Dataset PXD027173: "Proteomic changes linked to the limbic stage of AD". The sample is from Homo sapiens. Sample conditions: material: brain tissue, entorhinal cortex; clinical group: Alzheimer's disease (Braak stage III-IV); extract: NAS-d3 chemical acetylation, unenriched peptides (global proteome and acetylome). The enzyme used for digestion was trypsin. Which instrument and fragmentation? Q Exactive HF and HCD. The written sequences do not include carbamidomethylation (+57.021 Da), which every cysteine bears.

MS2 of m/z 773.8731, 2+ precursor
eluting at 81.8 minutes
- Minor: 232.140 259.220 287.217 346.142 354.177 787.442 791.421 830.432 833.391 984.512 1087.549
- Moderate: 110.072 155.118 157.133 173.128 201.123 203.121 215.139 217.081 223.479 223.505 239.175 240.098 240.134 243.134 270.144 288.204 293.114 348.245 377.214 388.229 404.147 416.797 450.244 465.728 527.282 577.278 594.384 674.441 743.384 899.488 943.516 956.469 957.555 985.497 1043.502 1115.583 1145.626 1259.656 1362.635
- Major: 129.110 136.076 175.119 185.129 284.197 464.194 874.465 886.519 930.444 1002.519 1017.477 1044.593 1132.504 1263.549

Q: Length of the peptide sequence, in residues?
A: The peptide is 13 residues long.

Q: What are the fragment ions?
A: 175.119: y1 +R, 464.194: y3 +CE, 577.278: y4 +I, 833.391: y6 +QQ, 930.444: y7 +P, 465.728: y7 2+, 1017.477: y8 +S, 1132.504: y9 +D, 1263.549: y10 +M, 185.129: b2 +LA, 284.197: b3 +V, 157.133: a2, 346.142: internal-VMD, 354.177: internal-PQQ

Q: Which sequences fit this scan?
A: LAVMDSPQQICER
Assignment confidence: firm, 99%